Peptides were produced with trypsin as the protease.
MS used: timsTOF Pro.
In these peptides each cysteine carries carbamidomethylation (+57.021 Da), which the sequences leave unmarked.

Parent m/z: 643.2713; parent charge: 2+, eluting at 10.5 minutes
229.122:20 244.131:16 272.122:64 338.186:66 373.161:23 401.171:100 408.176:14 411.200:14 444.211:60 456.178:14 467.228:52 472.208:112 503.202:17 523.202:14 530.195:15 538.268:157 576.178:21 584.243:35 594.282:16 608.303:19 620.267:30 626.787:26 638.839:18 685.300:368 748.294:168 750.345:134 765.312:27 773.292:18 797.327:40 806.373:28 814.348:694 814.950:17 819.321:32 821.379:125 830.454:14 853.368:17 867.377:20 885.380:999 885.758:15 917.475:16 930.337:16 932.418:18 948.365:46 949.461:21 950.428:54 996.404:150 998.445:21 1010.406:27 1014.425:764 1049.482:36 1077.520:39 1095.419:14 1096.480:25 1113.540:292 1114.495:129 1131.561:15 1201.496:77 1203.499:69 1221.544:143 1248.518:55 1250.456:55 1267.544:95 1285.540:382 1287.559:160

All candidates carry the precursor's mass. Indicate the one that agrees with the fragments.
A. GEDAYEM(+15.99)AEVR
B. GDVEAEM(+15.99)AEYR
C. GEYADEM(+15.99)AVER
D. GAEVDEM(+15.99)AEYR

Answer: B
Matched ions (b and y): 1 for A, 13 for B, 1 for C and 9 for D.

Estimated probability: 99%
Explained peaks: y2+ = 338.186, y3+ = 467.228, y4+ = 538.268, y5+ = 685.300, y6+ = 814.348, y7+ = 885.380, y8+ = 1014.425, b3+ = 272.122, b4+ = 401.171, b5+ = 472.208, b7+ = 748.294, b8+ = 819.321, b9+ = 948.365, y6-CH4SO+ = 750.345, y6-NH3+ = 797.327, y7-CH4SO+ = 821.379, y7-H2O+ = 867.377, y8-CH4SO+ = 950.428, y8-H2O+ = 996.404, y9-NH3+ = 1096.480, b9-H2O+ = 930.337, a3+ = 244.131, a5+ = 444.211, precursor+ = 1285.540, int VE = 229.122